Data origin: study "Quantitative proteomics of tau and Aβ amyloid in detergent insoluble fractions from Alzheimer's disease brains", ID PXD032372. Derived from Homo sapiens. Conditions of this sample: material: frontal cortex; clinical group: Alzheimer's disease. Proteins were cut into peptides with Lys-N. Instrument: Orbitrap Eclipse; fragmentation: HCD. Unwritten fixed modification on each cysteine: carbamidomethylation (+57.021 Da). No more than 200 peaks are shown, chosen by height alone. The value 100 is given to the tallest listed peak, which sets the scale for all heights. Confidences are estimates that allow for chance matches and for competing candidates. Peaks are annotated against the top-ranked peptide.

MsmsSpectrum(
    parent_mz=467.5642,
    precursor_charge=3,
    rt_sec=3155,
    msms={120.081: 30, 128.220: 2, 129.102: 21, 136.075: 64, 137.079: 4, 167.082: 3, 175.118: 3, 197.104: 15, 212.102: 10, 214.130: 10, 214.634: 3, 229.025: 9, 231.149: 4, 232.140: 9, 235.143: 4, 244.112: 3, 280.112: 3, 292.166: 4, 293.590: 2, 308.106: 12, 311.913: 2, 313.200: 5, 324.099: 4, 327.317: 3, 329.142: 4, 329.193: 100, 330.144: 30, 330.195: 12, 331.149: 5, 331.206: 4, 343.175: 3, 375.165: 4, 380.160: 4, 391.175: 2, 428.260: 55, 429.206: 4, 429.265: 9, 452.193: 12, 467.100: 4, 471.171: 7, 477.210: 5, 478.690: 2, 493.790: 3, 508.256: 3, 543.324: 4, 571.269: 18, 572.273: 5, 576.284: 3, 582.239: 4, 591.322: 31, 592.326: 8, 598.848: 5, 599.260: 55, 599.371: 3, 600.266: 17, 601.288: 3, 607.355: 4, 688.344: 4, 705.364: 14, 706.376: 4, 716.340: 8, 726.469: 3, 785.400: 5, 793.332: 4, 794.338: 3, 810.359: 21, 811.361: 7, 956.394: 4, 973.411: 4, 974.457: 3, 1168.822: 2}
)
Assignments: 329.19 [y3 +GRP] | 428.26 [y4 +V] | 214.63 [y4^2+] | 591.32 [y5 +Y] | 705.36 [y6 +N] | 292.17 [b2 +KY] | 452.19 [b3 +C] | 599.26 [b4 +F] | 810.36 [b6 +PN] | 973.41 [b7 +Y] | 688.34 [y6-17] | 785.40 [y7-17] | 582.24 [b4-17] | 793.33 [b6-17] | 956.39 [b7-17] | 571.27 [a4] | 212.10 [internal PN] | 214.13 [internal GR] | 280.11 [internal CF-28] | 308.11 [internal CF] | 324.10 [internal YC] | 375.17 [internal PNY] | 471.17 [internal YCF] | 120.08 [imm. F] | 136.08 [imm. Y] | 137.08 [imm. Y isotope] | 330.20 [y3 isotope] | 429.27 [y4 isotope] | 572.27 [a4 isotope] | 592.33 [y5 isotope] | 600.27 [b4 isotope] | 794.34 [b6-17 isotope] | 811.36 [b6 isotope]
Suggested sequence: KYCFPNYVGRP
Probability correct: 0.99
Molecular formula: C65H93N17O16S
Monoisotopic mass: 1399.6707 Da
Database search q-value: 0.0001